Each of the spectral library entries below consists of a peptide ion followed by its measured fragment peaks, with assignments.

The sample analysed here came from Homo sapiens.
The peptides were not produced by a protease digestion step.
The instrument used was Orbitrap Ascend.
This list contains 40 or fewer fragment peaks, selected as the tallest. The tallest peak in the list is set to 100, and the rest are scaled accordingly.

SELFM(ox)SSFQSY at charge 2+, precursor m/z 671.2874
110.071	4	?
119.049	2	?
120.081	13	Imm-F
133.086	6	?
136.076	13	Imm-Y
159.092	3	?
165.055	7	?
166.086	3	?
177.113	2	?
182.081	14	y1
188.071	19	?
189.087	6	a2
205.098	7	?
207.113	2	?
217.082	9	b2
223.108	4	?
231.098	3	?
235.075	2	?
269.113	17	y2
273.135	2	?
276.134	5	?
277.118	3	?
301.129	3	?
306.145	2	?
330.166	6	b3
379.162	2	y3-H2O
537.230	2	?
588.786	2	?
606.261	2	b5-H2O
624.269	3	b5
776.450	2	?
787.357	4	?
935.424	6	?
979.483	4	?
989.465	3	?
1007.479	4	?
1110.525	4	?
1112.522	4	?
1138.520	11	?
1243.687	100	?
Confidence: confident

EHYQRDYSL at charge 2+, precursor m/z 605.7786
110.071	6	Imm-H
120.081	6	?
129.102	7	?
132.102	4	y1
136.076	22	Imm-Y
176.082	4	?
182.081	6	?
219.134	8	y2
221.103	15	?
249.099	38	b2-H2O
250.082	5	?
251.102	3	int YS
267.109	28	b2
412.162	6	b3-H2O
415.183	5	b6++
430.172	7	b3
496.717	4	b7++
563.259	4	int YQRD
588.262	6	?
653.327	7	y5
781.387	25	y6
811.348	32	b6-H2O
829.365	4	b6
831.361	4	?
844.369	6	?
926.435	3	y7-H2O
944.448	100	y7
946.417	24	?
964.430	5	a7
971.460	4	?
974.414	30	b7-H2O
992.424	5	b7
1029.417	3	?
1043.433	16	?
1061.444	37	b8-H2O
1079.456	26	b8
1081.507	33	y8
1097.470	10	?
1174.513	15	?
1192.540	52	?
Confidence: confident

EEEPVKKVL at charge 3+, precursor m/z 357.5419
129.102	20	?
130.050	4	?
132.102	6	y1
133.086	5	?
137.060	4	?
155.070	4	?
167.082	5	?
169.134	7	?
195.076	9	?
213.087	8	?
231.098	4	a2
239.154	5	?
241.082	13	b2-H2O
257.117	6	?
257.197	5	?
268.979	7	?
268.997	5	?
270.975	24	?
271.144	8	?
275.128	6	?
285.010	24	?
285.113	5	?
287.007	100	?
303.123	6	?
321.131	6	?
324.987	5	?
339.126	6	?
340.260	9	?
341.017	21	?
341.181	5	?
359.266	5	y3
453.318	4	int PVKK
455.336	9	int VKKV
462.280	7	y8-H2O++
487.361	14	y4
552.390	13	int PVKKV
586.431	5	y5
683.484	49	y6
794.515	17	y7-H2O
955.599	9	?
Confidence: confident